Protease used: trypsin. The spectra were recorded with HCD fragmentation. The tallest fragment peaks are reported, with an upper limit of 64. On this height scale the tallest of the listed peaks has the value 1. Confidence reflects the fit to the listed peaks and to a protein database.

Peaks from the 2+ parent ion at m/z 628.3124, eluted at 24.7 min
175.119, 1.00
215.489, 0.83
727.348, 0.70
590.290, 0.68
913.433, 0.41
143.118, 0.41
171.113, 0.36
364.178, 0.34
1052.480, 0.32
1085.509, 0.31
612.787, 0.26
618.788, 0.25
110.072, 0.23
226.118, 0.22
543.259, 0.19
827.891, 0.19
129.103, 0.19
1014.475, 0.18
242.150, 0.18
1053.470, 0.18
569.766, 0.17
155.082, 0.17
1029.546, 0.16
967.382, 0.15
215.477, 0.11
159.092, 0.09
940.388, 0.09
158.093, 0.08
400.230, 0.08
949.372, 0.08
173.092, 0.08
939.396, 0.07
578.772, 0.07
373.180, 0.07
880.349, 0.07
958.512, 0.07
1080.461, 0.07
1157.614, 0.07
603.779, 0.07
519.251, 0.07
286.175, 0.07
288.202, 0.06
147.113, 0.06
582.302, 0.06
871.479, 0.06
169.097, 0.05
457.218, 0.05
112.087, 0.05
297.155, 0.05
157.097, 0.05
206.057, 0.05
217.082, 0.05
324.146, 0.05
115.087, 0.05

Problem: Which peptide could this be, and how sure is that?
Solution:
#1 AVATWHANTER | confident

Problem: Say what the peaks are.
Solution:
m/z 110.072: immonium H
m/z 112.087: immonium R-NH3
m/z 143.118: a2
m/z 155.082: int(AT-H2O)
m/z 158.093: y1-NH3
m/z 159.092: immonium W
m/z 171.113: b2
m/z 173.092: int(AT)
m/z 175.119: y1
m/z 242.150: b3
m/z 324.146: int(WH)
m/z 364.178: y6 2+
m/z 457.218: y7 2+
m/z 519.251: y4
m/z 543.259: y9 2+
m/z 590.290: y5
m/z 727.348: y6
m/z 913.433: y7
m/z 1014.475: y8
m/z 1085.509: y9

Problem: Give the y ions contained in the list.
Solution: y1, y4, y5, y6, y7, y8 and y9.

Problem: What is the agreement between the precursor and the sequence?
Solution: Referenced to the computed m/z of 628.3125, the error is -0.2 ppm.

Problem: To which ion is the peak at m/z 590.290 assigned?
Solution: The peak at m/z 590.290 is assigned to y5, which represents the last 5 residues (ANTER), charge 1+.